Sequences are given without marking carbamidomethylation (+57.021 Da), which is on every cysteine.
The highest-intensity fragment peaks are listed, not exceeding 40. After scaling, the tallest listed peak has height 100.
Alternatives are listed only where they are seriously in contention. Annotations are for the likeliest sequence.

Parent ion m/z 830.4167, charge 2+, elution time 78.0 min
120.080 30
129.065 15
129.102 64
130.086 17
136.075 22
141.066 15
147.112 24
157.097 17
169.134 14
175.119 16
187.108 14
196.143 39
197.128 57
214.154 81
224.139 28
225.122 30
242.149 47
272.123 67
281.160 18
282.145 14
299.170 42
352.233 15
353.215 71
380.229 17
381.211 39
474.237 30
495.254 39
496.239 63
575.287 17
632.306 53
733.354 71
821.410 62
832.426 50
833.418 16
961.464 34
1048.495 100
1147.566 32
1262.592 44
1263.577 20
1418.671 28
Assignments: {"129.065": "int. GA", "129.102": "int. GV-CO", "157.097": "int. GV", "175.119": "y_1", "187.108": "int. VS", "214.154": "a_2", "224.139": "b_2-H2O", "225.122": "b_2-NH3", "242.149": "b_2", "272.123": "int. GVD", "281.160": "b_3-H2O", "282.145": "b_3-NH3", "299.170": "b_3", "380.229": "b_4-H2O", "381.211": "b_4-NH3", "474.237": "y_5", "495.254": "b_5-H2O", "496.239": "b_5-NH3", "575.287": "y_6", "632.306": "y_7", "733.354": "y_8", "821.410": "precursor-H2O 2+", "832.426": "y_9", "961.464": "y_10", "1048.495": "y_11", "1147.566": "y_12", "1262.592": "y_13", "1418.671": "y_15"}
Peptide candidates:
1. QLGVDVSEVTGTGANGR [high, 99%]
Modified residues: none; Chemical formula: C67H114N22O27; Calculated mass: 1658.8224 Da; Intensity explained: 77%; Bonds covered: 12 of 16; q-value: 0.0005; Precursor neutral mass: 1658.819 Da

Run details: The digestion used trypsin. Fragment spectra were generated by HCD and measured on Q Exactive.